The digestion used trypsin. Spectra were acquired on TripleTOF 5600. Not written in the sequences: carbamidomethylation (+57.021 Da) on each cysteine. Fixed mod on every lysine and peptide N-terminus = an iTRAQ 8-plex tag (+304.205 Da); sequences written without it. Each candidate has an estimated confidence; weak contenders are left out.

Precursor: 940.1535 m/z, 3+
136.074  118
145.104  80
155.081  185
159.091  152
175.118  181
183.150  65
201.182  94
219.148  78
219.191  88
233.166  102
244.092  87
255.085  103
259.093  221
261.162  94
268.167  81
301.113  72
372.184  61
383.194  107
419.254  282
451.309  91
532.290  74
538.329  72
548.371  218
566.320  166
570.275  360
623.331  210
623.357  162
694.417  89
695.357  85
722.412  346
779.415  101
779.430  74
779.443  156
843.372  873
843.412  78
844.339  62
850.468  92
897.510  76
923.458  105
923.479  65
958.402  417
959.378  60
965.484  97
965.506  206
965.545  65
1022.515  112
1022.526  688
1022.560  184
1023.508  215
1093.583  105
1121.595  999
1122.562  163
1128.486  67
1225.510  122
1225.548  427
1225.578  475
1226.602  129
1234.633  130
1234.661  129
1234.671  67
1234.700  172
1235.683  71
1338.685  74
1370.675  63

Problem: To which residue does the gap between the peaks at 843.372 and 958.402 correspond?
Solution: Peak-to-peak difference 115.030; matches asparagine (N) with deamidation, residue mass 115.027.

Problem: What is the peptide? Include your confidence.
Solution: NFGVGADGVIFVLPGIN[Deamidated]GTDYTMR
Match confidence: 98%

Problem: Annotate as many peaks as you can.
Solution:
  175.118 y1+ +R
  570.275 y4+ +YTM
  843.372 y7+ +GTD
  958.402 y8+ +N[Deamidated]
  1128.486 y10+ +GI
  1225.548 y11+ +P
  419.254 b1+ +N
  566.320 b2+ +F
  623.357 b3+ +G
  722.412 b4+ +V
  779.430 b5+ +G
  850.468 b6+ +A
  965.506 b7+ +D
  1022.526 b8+ +G
  1121.595 b9+ +V
  1234.671 b10+ +I
  538.329 a2+
  694.417 a4+
  155.081 internal-PG
  244.092 internal-GAD
  268.167 internal-LPG
  301.113 internal-GADG
  383.194 internal-PGIN[Deamidated]
  136.074 Y immonium
  1235.683 b10+ iso1

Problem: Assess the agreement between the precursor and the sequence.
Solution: The computed m/z is 940.1511; the error is therefore +2.6 ppm.

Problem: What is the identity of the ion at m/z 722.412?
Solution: Assignment for m/z 722.412: b4+, i.e. the first 4 residues (NFGV), charge 1+.

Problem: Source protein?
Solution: diaminopimelate epimerase (Ahy_A06g026096, A0A445CJF2), residues 113 to 136 (not unique: other genes encoding it, 1).

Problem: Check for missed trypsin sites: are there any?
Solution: There are none.